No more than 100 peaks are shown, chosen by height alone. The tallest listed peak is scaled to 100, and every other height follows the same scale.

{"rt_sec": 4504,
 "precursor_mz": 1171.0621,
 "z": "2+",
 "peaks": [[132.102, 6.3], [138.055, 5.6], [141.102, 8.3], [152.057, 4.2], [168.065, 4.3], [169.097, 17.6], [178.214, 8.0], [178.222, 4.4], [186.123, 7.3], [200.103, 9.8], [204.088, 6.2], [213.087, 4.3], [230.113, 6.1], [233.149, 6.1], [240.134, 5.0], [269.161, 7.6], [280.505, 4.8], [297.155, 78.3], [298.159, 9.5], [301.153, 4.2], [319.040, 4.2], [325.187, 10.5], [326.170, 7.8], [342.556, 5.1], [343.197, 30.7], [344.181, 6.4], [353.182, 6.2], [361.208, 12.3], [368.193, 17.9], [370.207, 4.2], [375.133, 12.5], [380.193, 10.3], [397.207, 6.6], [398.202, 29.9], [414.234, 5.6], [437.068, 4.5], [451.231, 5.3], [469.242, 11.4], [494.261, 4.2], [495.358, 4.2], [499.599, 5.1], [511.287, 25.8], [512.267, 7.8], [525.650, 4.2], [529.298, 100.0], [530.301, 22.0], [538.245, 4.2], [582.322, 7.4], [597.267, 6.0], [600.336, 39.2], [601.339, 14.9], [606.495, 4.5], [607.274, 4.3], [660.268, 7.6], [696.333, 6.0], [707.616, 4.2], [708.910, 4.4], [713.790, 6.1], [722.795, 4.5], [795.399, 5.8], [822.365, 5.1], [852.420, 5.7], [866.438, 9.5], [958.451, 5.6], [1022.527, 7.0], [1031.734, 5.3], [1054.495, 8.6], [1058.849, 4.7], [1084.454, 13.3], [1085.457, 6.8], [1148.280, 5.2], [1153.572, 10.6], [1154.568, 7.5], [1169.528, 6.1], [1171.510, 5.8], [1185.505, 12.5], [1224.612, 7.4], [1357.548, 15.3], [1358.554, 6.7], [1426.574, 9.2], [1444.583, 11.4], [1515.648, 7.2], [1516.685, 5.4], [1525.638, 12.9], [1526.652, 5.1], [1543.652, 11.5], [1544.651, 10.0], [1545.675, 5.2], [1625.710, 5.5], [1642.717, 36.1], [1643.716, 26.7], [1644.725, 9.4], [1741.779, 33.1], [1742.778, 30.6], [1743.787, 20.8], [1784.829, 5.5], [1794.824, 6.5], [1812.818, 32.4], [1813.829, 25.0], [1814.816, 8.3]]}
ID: MENVDAMGVHTGDSVVVAPAQTL (confidence 99%)
PTMs: none | Chemical formula: C98H161N27O35S2 | Monoisotopic mass: 2340.1090 Da | Matched intensity: 73% | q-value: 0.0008 | Protein match: Carbamoyl-phosphate synthase [ammonia], mitochondrial (CPS1, P31327) | Protein positions: 650-672 | Observed mass: 2340.110 Da | Stretches of unproven order: M1-N3, V4-A6, M7-H10, G12-D13, P19-A20
Ions assigned:
mz,ion
132.102,y1
141.102,internal AP-CO
169.097,internal AP
200.103,internal AQ
230.113,internal QT
233.149,y2
240.134,internal APA
297.155,internal PAQ
298.159,internal PAQ M+1
301.153,internal AQT
343.197,y3-H2O
344.181,y3-NH3
361.208,y3
368.193,internal APAQ
375.133,b3
398.202,internal PAQT
414.234,y4-H2O
511.287,y5-H2O
512.267,y5-NH3
529.298,y5
530.301,y5 M+1
582.322,y6-H2O
600.336,y6
601.339,y6 M+1
660.268,b6
713.790,b14-H2O^2
722.795,b14^2
1084.454,b10
1085.457,b10 M+1
1185.505,b11
1357.548,b13
1358.554,b13 M+1
1426.574,b14-H2O
1444.583,b14
1515.648,a15
1525.638,b15-H2O
1526.652,b15-H2O M+1
1543.652,b15
1544.651,b15 M+1
1642.717,b16
1643.716,b16 M+1
1644.725,b16 M+2
1741.779,b17
1742.778,b17 M+1
1743.787,b17 M+2
1784.829,a18
1794.824,b18-H2O
1812.818,b18
1813.829,b18 M+1

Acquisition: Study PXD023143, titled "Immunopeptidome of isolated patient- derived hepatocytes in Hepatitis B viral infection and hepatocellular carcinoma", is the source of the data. Derived from Homo sapiens. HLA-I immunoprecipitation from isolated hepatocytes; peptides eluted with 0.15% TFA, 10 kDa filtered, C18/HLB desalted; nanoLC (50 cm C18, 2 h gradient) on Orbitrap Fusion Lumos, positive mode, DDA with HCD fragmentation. The sample: extract: HLA-I bound peptides (immunoprecipitation). Peptides analyzed as is, no protease digest. The mass spectrometer used was Orbitrap Fusion Lumos, with HCD as the fragmentation method.